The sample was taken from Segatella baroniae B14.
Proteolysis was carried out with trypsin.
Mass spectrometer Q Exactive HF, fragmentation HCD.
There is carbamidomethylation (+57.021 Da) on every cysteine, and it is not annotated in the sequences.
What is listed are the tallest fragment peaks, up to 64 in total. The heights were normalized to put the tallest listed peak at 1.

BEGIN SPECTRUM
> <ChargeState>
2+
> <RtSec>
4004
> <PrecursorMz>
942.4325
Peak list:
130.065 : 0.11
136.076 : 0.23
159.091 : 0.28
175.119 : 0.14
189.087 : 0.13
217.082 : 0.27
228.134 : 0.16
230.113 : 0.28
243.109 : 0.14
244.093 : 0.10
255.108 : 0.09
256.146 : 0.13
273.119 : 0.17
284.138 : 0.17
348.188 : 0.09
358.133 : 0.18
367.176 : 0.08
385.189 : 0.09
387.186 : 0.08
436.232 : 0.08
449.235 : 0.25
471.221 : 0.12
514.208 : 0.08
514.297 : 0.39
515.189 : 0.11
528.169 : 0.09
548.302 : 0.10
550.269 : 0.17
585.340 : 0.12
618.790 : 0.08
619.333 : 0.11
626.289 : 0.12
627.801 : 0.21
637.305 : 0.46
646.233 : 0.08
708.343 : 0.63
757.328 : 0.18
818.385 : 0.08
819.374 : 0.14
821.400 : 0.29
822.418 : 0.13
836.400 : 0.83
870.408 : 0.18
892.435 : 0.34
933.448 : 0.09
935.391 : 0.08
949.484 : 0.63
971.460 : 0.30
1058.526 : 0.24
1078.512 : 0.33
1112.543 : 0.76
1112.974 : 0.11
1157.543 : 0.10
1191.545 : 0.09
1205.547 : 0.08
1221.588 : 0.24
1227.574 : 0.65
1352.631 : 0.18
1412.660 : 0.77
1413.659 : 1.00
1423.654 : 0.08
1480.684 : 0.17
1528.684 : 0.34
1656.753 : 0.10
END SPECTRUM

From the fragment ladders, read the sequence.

The precursor sits at m/z 942.4325 with charge 2+, so the neutral mass is 1882.850 Da.

Take water plus a proton (19.018) as the start and read the y series from the C-terminus:
y1 175.119: +156.101 = R
y3 436.232: +261.113 = tentatively F + N, order unknown
y4 550.269: +114.037 = N
y5 637.305: +87.036 = S
y6 708.343: +71.038 = A
y7 836.400: +128.057 = Q
y8 949.484: +113.084 = L/I
y9 1112.543: +163.059 = Y
y10 1227.574: +115.031 = D
y11 1413.659: +186.085 = W
y12 1528.684: +115.025 = D
y13 1656.753: +128.069 = Q
Between the last y ion and the whole peptide (MH+): 227.10 = a stretch of undetermined residues

Beginning at a proton (1.007), read the b ions from the N-terminus:
b2 228.134: +227.127 = tentatively A + R, or L/I + N, or Q + V, order unknown
b4 471.221: +243.087 = tentatively D + Q, or E + N, or G + W, order unknown
b? 935.391: +464.170 = a stretch of undetermined residues

What the steps support is {227.127}QDWDYLQASN{261.113}R; they leave the rest open. Mass does not tell L from I, so L stands for either.

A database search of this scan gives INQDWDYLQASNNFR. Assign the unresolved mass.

227.127 Da is IN, whose residues add up to 227.127.
261.113 Da is NF, whose residues add up to 261.111.
Whole peptide: calculated 1882.860 Da, measured 1882.850.

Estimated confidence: 0.99
Peak labels: 1413.659 y11, 836.400 y7, 1112.543 y9, 1227.574 y10, 949.484 y8, 708.343 y6, 637.305 y5, 1528.684 y12, 159.091 Imm-W, 136.076 Imm-Y, 273.119 int(ASN), 550.269 y4, 228.134 b2, 819.374 y7-NH3, 243.109 int(NQ), 175.119 y1, 471.221 b4, 1656.753 y13, 244.093 int(QD), 255.108 int(ASN-H2O), 436.232 y3, 818.385 y7-H2O, 935.391 b7
Likely also present: SELGYSWSYDKTDNVWASDAVTNSK/3 at m/z 941.76, with 217.082 b2, 348.188 y3, 387.186 b4, 449.235 y4, 548.302 y5, 821.400 y8, 892.435 y9, 1078.512 y10